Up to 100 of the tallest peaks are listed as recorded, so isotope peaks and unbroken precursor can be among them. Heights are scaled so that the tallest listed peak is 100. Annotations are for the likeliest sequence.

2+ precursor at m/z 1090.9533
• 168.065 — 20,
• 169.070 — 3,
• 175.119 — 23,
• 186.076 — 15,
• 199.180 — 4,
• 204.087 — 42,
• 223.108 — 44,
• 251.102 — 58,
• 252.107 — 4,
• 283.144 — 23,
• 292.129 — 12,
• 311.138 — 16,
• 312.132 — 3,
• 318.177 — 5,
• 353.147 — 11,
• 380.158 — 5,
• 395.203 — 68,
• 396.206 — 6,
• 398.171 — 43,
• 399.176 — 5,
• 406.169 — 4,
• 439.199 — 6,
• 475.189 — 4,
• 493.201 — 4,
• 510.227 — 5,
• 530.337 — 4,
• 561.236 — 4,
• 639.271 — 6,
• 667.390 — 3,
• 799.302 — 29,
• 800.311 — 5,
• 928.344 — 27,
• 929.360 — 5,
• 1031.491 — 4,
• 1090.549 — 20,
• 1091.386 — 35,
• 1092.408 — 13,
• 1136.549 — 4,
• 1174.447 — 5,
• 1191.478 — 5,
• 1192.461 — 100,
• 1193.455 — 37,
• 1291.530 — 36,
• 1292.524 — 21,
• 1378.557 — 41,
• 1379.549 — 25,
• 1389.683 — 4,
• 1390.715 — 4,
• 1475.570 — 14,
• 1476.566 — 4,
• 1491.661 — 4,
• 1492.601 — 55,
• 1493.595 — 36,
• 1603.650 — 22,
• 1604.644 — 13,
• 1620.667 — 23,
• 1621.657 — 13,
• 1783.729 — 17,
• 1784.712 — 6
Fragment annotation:
| m/z | ion |
|---|---|
| 175.119 | y1 |
| 223.108 | a2 |
| 251.102 | b2 |
| 252.107 | b2 isotope |
| 283.144 | internal-YF-CO |
| 292.129 | internal-YQ |
| 311.138 | internal-YF |
| 380.158 | b3-H2O |
| 395.203 | y3 |
| 396.206 | y3 isotope |
| 398.171 | b3 |
| 399.176 | b3 isotope |
| 406.169 | internal-YQN |
| 439.199 | internal-FYQ |
| 493.201 | y4-NH3 |
| 510.227 | y4 |
| 561.236 | b4 |
| 639.271 | y5 |
| 799.302 | y6 |
| 800.311 | y6 isotope |
| 928.344 | y7 |
| 1174.447 | y9-H2O |
| 1192.461 | y9 |
| 1193.455 | y9 isotope |
| 1291.530 | y10 |
| 1292.524 | y10 isotope |
| 1378.557 | y11 |
| 1379.549 | y11 isotope |
| 1475.570 | y12-NH3 |
| 1476.566 | y12-NH3 isotope |
| 1492.601 | y12 |
| 1493.595 | y12 isotope |
| 1603.650 | y13-NH3 |
| 1604.644 | y13-NH3 isotope |
| 1620.667 | y13 |
| 1621.657 | y13 isotope |
| 1783.729 | y14 |
Possible identities: {"SYFYQNSVTYEC[+57.0215]EN[+0.9840]GYR": "firm"}
Elemental formula: C96H129N23O34S
Theoretical neutral mass: 2179.8793 Da
Matched intensity: 80%
Measured neutral mass: 2179.892 Da

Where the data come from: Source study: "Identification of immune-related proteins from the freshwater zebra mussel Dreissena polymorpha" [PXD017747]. Material from Dreissena polymorpha was analysed. Digestion of the proteins employed trypsin. Measurements were performed with Q Exactive HF as the instrument.